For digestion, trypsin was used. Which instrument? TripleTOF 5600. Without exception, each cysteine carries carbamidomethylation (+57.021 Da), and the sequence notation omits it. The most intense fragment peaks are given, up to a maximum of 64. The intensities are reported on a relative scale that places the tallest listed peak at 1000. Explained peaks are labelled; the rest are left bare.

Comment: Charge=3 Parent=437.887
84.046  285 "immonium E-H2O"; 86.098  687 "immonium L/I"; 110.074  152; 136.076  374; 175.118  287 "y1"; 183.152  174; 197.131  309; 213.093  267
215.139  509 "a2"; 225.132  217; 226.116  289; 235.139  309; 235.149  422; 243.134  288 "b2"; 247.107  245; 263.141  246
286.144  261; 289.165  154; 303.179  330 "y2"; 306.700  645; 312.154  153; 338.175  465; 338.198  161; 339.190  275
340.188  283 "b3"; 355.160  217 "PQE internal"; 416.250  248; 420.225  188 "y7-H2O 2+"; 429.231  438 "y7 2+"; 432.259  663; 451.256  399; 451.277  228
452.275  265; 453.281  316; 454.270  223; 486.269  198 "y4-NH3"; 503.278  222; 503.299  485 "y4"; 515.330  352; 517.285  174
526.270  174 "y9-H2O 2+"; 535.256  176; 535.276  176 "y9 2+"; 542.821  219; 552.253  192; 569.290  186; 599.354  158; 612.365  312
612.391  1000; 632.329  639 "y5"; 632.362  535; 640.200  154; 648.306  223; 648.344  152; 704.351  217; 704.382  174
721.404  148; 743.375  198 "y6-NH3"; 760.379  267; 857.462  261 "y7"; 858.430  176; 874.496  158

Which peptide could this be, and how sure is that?
ELPDPQESIQR
Probability: 99%

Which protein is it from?
Serotransferrin (TF, Q29443, Bos taurus), residues 156 to 166.

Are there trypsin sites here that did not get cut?
Missed cleavages: none.

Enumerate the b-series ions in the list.
b2 and b3.